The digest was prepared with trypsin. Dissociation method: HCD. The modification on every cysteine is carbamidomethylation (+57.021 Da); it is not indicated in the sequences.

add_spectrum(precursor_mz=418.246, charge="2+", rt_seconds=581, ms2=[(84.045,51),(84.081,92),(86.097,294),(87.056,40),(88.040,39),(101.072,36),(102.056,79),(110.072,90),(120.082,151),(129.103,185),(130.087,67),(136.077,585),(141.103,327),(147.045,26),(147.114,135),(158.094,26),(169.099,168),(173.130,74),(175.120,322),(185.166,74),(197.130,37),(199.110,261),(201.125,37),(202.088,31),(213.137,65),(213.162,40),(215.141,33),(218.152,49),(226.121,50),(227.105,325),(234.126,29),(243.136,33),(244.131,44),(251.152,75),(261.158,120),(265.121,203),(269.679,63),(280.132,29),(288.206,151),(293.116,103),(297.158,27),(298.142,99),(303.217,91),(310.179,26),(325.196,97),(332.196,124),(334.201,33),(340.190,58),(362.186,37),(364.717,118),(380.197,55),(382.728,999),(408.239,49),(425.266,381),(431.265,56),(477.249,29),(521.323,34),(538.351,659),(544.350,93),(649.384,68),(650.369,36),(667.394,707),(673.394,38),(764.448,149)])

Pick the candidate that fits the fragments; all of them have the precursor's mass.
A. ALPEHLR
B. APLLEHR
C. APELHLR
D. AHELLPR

APELHLR, choice C.

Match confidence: very high
Peak labels:
84.045,immonium E-H2O
86.097,immonium L/I
102.056,immonium E
110.072,immonium H
141.103,a2
158.094,y1-NH3
169.099,b2
175.120,y1
199.110,int(PE-CO)
215.141,int(EL-CO)
227.105,int(PE)
243.136,int(EL)
251.152,int(LH)
269.679,y4 2+
280.132,b3-H2O
288.206,y2
298.142,b3
325.196,y5-H2O 2+
334.201,y5 2+
340.190,int(PEL)
362.186,int(ELH-H2O)
380.197,int(ELH)
382.728,y6 2+
408.239,y3-NH3
425.266,y3
477.249,int(PELH)
521.323,y4-NH3
538.351,y4
649.384,y5-H2O
650.369,y5-NH3
667.394,y5
764.448,y6
Another precursor seems to contribute: YELVANK [z=2] - y1 147.114, y2 261.158, b2 293.116, y3 332.196, y4 431.265, y5 544.350, y6 673.394